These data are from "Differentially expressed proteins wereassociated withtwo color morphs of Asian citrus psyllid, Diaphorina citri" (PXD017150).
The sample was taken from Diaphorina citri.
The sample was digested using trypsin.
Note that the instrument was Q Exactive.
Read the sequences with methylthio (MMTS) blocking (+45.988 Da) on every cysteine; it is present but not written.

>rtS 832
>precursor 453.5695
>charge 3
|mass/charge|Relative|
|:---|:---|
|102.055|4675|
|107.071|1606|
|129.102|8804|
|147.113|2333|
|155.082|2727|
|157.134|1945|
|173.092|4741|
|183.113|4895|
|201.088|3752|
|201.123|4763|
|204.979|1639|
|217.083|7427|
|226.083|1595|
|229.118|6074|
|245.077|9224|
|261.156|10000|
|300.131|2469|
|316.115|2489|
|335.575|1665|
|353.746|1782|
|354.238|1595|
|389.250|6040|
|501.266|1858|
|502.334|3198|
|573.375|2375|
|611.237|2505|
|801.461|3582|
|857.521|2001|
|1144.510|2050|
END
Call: LDEAENNALKGGK, confident
Formula: C56H95N17O22; Calculated mass: 1357.6838 Da; Precursor mass error: +2.1 ppm; Share of listed intensity explained: 53%; Backbone bonds with an ion: 8 of 12; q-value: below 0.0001; Species: Diaphorina citri
Interpreted peaks: y1 +K at 147.11; y3 +GG at 261.16; y4 +K at 389.25; y5 +L at 502.33; y6 +A at 573.38; y8 +NN at 801.46; y10^2 +AE at 501.27; b2 +LD at 229.12; y1-18 at 129.10; a2 at 201.12; int(NNA) at 300.13; int(DEA) at 316.12; immonium E at 102.06